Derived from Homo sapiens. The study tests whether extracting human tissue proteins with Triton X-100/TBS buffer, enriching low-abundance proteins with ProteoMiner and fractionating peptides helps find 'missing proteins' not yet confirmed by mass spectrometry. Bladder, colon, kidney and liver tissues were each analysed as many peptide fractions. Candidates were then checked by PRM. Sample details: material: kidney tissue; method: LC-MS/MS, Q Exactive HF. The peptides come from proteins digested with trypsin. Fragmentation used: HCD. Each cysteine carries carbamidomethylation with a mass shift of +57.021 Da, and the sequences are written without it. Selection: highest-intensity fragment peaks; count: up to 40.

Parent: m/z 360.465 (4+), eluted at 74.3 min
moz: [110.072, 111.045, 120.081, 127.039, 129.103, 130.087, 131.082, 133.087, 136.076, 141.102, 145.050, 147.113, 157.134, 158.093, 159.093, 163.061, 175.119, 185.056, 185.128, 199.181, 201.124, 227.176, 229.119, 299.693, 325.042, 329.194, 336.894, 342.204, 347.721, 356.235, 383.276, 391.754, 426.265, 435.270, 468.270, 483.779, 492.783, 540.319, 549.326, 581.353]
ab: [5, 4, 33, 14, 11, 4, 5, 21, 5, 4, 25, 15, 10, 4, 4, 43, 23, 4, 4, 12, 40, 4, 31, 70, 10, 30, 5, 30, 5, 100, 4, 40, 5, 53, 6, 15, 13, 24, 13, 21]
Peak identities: 157.134 -> internal-AL-CO; 158.093 -> y1-NH3; 175.119 -> y1; 185.128 -> internal-AL; 199.181 -> internal-IL-CO; 201.124 -> a2; 227.176 -> internal-IL; 229.119 -> b2; 299.693 -> y5++; 329.194 -> y3; 342.204 -> b3; 347.721 -> y6-NH3++; 356.235 -> y6++; 383.276 -> internal-LLR; 391.754 -> y7++; 426.265 -> y8-H2O++; 435.270 -> y8++; 468.270 -> y4-NH3; 483.779 -> y9-H2O++; 492.783 -> y9++; 540.319 -> y10-H2O++; 549.326 -> y10++; 581.353 -> y5-NH3
Sequence: IDILDSALLRPGR (0.99)
Modified residues: none
Elemental formula: C63H111N19O19
Calculated mass: 1437.8304 Da
Protein match: 26S proteasome regulatory subunit 8 (PSMC5, P62195)
Measured neutral mass: 1437.831 Da
Order taken from the database: I1-D2, L9-R10, P11-G12